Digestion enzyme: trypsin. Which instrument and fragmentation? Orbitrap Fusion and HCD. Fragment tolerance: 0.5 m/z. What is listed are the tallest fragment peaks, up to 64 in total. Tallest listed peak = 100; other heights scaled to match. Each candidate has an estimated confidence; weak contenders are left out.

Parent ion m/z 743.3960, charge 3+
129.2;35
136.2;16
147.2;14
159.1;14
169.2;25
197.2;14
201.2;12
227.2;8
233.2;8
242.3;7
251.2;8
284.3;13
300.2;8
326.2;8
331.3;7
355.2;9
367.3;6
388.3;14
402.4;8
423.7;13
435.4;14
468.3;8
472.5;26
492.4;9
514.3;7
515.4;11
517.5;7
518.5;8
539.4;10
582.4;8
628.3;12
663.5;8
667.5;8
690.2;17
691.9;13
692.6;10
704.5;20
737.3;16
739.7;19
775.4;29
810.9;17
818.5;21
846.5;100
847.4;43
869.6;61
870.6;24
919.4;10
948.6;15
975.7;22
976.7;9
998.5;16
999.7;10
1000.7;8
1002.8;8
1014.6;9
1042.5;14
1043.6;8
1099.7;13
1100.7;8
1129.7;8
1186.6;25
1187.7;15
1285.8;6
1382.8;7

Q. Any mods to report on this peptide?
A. No, none.

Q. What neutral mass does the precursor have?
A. Neutral mass: 2227.166 Da; formula: (m/z − 1.00728) × 3.

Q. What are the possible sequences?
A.
1) RFSTPDAAPVSTEPAWLALAK, probability 0.99

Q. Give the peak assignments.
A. b8 846.5, y8 869.6, b8 iso1 847.4, a1 or y1-H2O 129.2, b7 775.4, b9++ 472.5, y11 1186.6, y8 iso1 870.6, a8 818.5, b6 704.5, y9 998.5, y11 iso1 1187.7, y8++ 435.4, b10 1042.5, W immonium 159.1, y1 147.2, b7++ 388.3, b8++ 423.7, y10 1099.7, y13++ 691.9, y2-NH3 201.2, y5 515.4, y9 iso1 999.7, y18++ 919.4, b4 492.4, y4 402.4, b10 iso1 1043.6, b11 1129.7, y10 iso1 1100.7, y3 331.3, y13 1382.8, y12 1285.8